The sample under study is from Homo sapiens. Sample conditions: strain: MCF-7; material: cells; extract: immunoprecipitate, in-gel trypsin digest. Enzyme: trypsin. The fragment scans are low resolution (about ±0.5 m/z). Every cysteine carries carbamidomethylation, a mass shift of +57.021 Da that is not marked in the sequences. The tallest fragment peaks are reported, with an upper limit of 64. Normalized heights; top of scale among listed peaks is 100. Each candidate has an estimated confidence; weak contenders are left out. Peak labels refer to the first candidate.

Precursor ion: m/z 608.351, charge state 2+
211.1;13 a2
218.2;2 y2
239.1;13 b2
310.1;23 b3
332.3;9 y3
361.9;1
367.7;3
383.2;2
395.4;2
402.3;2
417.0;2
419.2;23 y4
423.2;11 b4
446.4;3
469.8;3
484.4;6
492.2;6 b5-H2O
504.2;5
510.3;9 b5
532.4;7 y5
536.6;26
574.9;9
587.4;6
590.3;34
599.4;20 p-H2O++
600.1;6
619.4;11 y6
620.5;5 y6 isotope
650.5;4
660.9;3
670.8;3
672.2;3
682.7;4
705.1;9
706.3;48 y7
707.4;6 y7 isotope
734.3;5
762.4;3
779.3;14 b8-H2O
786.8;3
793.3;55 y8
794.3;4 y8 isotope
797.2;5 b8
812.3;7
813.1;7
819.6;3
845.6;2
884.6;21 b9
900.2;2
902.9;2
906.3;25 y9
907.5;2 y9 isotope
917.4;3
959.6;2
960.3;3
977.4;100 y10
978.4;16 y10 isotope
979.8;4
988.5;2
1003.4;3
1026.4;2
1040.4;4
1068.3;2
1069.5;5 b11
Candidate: (+26.02)-IVALSSSLSNAK
P(correct): 75%
Also possible: something unlisted (prob. 25%)